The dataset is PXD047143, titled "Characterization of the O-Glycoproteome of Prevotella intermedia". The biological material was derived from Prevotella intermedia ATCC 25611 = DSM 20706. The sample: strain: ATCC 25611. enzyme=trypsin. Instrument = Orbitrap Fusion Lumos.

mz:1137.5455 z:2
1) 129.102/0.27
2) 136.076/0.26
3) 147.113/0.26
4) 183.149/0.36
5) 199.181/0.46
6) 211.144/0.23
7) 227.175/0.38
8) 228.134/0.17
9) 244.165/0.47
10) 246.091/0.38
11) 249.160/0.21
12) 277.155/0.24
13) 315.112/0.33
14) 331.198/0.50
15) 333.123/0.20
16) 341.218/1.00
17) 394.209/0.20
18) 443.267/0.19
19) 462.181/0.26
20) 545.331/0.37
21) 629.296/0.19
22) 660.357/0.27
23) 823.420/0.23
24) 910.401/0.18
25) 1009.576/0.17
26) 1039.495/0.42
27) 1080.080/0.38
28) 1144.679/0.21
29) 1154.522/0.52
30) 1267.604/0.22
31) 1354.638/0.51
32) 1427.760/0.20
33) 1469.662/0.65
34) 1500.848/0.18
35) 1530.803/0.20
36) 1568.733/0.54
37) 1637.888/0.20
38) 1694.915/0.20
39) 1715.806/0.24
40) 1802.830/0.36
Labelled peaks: 147.113: y(1)+ +K | 244.165: y(2)+ +P | 331.198: y(3)+ +S | 545.331: y(5)+ +TL | 660.357: y(6)+ +D | 823.420: y(7)+ +Y | 1039.495: y(9)+ +SE | 1154.522: y(10)+ +D | 1267.604: y(11)+ +L | 1354.638: y(12)+ +S | 1469.662: y(13)+ +D | 1568.733: y(14)+ +V | 1715.806: y(15)+ +F | 1802.830: y(16)+ +S | 227.175: b(2)+ +LI | 341.218: b(3)+ +N | 129.102: y(1)-H2O+ | 199.181: a(2)+ | 228.134: internal-IN | 246.091: internal-NM | 315.112: internal-NMS-H2O | 333.123: internal-NMS | 136.076: Y immonium
Assignment: LINMSFVDSLDSEYDTLSPK (0.99)
Modified residues: none
Theoretical neutral mass: 2273.0773 Da
Precursor error: -0.4 ppm
Bonds covered: 16 of 19
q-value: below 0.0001
Neutral mass: 2273.076 Da